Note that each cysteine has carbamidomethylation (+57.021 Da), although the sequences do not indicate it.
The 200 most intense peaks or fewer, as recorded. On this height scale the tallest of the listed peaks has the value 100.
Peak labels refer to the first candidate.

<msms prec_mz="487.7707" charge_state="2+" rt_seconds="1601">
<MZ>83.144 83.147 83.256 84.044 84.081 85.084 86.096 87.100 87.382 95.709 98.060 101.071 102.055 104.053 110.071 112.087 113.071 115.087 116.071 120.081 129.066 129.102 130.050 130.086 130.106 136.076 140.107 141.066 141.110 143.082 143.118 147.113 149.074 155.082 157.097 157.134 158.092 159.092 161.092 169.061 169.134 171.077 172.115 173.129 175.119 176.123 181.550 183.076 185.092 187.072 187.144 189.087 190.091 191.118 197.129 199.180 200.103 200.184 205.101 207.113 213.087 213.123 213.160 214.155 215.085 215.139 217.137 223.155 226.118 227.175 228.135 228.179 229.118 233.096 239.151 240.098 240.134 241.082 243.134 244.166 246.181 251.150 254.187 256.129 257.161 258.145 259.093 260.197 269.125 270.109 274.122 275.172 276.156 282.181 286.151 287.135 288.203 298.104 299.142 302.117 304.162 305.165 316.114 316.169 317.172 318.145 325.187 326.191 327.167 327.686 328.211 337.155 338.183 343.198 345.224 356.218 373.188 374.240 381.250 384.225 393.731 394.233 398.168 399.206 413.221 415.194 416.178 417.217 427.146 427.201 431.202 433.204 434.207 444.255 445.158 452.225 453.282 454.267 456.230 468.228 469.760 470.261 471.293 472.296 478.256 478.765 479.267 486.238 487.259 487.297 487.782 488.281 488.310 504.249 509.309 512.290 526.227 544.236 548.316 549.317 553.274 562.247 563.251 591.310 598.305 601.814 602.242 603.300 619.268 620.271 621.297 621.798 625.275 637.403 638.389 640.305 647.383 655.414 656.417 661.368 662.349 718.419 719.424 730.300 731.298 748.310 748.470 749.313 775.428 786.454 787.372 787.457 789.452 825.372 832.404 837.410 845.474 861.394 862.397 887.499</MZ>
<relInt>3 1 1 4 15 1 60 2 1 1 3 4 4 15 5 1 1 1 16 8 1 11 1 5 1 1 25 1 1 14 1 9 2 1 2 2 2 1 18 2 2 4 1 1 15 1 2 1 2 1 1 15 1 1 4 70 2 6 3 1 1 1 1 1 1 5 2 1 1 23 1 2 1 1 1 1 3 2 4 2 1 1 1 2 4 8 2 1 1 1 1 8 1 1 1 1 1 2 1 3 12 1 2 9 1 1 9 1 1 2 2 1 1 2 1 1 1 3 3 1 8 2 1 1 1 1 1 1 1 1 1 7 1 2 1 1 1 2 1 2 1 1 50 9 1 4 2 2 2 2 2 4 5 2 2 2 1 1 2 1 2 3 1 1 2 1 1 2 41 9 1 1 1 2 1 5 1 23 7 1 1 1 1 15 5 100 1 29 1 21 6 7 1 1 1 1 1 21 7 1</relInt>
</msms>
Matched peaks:
471.293  y4
655.414  y5
786.454  y6
161.092  a2
104.053  imm M
84.081  imm K-NH3
189.087  b2
129.102  y1-H2O
325.187  internal-PVQ
147.113  y1
472.296  y4 iso1
275.172  y2
258.145  y2-NH3
393.731  y6²⁺
656.417  y5 iso1
787.457  y6 iso1
130.086  y1-NH3
478.765  p-H2O²⁺
257.161  y2-H2O
171.077  b2-H2O
101.071  imm Q
84.044  imm Q-NH3
381.250  internal-K(+56.03)PV
302.117  b3-H2O
374.240  y3
394.233  y6²⁺ iso1
509.309  internal-K(+56.03)PVQ
328.211  y5²⁺
479.267  p-H2O²⁺ iso1
512.290  internal-MK(+56.03)PV
454.267  y4-NH3
444.255  y7²⁺
504.249  b4
417.217  internal-TMK(+56.03)
326.191  internal-PVQ iso1
453.282  y4-H2O
638.389  y5-NH3
887.499  y7
399.206  internal-TMK(+56.03)-H2O
85.084  imm K-NH3 iso1
413.221  internal-MK(+56.03)P
190.091  b2 iso1
130.106  y1-H2O iso1
Proposed peptide: STMK(+56.03)PVQK 90%
Modified residues: propionylation on K4
Molecular formula: C42H75N11O13S
Matched intensity: 30%
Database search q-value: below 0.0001
Order not shown by the fragments: none

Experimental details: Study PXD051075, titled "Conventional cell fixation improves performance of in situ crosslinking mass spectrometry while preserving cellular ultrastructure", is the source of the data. Organisms in this study: Escherichia coli and Homo sapiens. The study tests whether pre-fixing cells with 4% formaldehyde, optionally followed by Triton X-100 permeabilization, preserves cell structure and improves in situ protein labeling and crosslinking for crosslinking mass spectrometry. These runs are monovalent NHS-ester labeling experiments in A549 lung carcinoma cells, comparing live cells with formaldehyde-fixed and fixed plus permeabilized cells, to measure the percent of the proteome labeled. Sample details: strain: A549; material: cells; treatment: 4% formaldehyde fixation; dose: 1 mM labeling reagent; time: 30 min labeling; medium: Ham's F-12K with 10% FBS. Proteins were cut into peptides with trypsin. The measurements used Orbitrap Eclipse as the mass spectrometer and HCD for fragmentation.